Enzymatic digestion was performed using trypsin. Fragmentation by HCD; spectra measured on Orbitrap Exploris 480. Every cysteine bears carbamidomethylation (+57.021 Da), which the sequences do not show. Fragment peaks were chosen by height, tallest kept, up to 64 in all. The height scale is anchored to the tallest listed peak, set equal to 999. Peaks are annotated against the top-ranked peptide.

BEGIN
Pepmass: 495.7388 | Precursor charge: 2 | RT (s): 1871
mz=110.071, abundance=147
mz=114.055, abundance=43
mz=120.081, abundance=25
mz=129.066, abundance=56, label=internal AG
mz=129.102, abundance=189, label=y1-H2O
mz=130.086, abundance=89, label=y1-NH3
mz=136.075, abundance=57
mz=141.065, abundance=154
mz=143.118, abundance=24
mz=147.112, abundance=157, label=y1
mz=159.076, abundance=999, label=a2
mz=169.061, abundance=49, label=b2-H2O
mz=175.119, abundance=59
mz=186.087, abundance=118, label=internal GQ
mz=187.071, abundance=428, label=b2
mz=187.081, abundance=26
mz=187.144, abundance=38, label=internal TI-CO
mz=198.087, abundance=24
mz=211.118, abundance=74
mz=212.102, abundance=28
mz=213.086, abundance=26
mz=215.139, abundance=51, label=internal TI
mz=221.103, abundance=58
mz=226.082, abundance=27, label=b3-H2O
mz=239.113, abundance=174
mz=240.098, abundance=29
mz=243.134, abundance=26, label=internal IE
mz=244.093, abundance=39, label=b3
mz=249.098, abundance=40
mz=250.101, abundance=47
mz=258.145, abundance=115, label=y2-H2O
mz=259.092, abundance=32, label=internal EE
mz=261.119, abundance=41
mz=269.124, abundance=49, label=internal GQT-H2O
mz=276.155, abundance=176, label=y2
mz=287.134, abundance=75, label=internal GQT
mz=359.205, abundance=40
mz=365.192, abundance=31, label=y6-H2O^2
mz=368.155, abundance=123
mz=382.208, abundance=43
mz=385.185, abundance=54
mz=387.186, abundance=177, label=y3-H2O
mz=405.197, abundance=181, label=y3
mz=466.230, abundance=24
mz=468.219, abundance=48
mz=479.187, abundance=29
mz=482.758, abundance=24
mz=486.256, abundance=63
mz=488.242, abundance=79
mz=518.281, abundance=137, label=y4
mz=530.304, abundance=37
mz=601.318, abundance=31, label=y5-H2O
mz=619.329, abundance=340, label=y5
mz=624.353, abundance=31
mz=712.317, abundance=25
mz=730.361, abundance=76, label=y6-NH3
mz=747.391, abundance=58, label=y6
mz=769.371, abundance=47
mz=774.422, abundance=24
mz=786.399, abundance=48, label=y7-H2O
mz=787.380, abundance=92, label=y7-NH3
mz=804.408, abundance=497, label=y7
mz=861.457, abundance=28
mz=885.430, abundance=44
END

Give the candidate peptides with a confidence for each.
DAGQTIEEK
Estimated probability: 0.99

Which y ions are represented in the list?
y1, y2, y3, y4, y5, y6 and y7.

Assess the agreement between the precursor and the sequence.
We calculate m/z 495.7406, so the error is -3.5 ppm.